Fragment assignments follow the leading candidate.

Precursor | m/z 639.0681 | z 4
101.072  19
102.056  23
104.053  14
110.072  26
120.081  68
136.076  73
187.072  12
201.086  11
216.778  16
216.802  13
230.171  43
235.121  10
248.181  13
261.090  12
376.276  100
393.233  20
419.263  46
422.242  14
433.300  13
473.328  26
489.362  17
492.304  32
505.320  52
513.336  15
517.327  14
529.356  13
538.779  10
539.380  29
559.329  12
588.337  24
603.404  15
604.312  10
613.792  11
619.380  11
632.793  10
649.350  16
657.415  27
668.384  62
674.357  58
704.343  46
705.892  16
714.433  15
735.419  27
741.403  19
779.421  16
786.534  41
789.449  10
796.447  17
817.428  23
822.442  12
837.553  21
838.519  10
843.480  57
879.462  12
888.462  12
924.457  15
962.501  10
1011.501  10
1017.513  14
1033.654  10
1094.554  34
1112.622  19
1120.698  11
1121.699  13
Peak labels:
* 101.07 = immonium Q
* 102.06 = immonium E
* 104.05 = immonium M
* 136.08 = immonium Y
* 230.17 = intact tag
* 376.28 = y1
* 505.32 = y2
* 559.33 = b3
* 668.38 = y3
* 674.36 = b4
* 779.42 = y4-NH3
* 796.45 = y4
* 924.46 = b6
* 1011.50 = b7
Ranking: {"[TMT6plex]-DTLDYSSNTMESALQYEK[TMT6plex]": 0.90}
Molecular formula: C104[13C]8H175N23[15N]2O40S
Mass error: +2.9 ppm
Bonds covered: 8 of 17
Neutral mass: 2552.243 Da
Another precursor seems to contribute: [TMT6plex]-SQDSGIAEMEELPVPHNIK[TMT6plex], 4+, precursor 638.84. Ions: y2 489.36, y3 603.40, b5 704.34, b6 817.43, b7 888.46, b8 1017.51

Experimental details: Derived from Rattus norvegicus. Proteolytic enzyme: trypsin. Instrument: Q Exactive HF; fragmentation: HCD.